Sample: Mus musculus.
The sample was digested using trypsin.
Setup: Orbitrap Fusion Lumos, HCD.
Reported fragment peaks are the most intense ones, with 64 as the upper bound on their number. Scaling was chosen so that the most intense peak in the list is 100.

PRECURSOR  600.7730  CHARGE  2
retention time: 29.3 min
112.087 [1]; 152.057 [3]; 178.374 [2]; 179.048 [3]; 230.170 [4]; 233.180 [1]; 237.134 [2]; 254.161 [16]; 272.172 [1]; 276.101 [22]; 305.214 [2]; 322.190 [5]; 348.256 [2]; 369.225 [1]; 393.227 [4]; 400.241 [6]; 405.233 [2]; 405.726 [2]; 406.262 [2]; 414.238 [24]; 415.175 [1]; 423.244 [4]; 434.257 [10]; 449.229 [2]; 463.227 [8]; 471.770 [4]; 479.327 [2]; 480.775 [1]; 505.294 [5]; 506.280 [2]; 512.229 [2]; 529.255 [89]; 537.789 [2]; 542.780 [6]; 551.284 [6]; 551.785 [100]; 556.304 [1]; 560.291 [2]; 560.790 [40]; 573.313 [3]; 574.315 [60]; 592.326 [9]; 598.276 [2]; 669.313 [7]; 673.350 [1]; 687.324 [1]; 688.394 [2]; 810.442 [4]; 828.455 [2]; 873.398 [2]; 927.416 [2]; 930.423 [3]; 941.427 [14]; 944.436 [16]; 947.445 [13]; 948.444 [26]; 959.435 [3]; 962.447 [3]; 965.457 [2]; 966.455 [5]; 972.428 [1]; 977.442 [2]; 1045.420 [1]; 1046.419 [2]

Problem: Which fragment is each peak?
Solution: 112.09 is Imm-R-NH3 | 179.05 is y1 | 254.16 is internal-PR | 276.10 is y2 | 305.21 is cleaved tag | 406.26 is a1 | 414.24 is b5-H3PO4(2+) | 415.18 is y3-NH3 | 434.26 is b1 | 463.23 is b5(2+) | 505.29 is b2 | 512.23 is y4-NH3 | 529.26 is y4 | 551.79 is precursor-H3PO4(2+) | 574.32 is b3-H3PO4 | 598.28 is y5-H3PO4 | 669.31 is y6-H3PO4

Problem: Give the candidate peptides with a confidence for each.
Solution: (tmtpro)-EAS(ph)PRPC(cam) 0.98

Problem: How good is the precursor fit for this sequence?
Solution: The calculated m/z comes out at 600.7738, for an error of -1.3 ppm.

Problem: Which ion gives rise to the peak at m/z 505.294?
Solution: The identity of the m/z 505.294 peak is b2: the first 2 residues (EA), charge 1+.

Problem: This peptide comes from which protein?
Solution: Protein CUSTOS (Custos, Q3UY34), residues 137 to 143 (shared; other genes: 1).

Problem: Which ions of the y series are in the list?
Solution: y1, y2 and y4.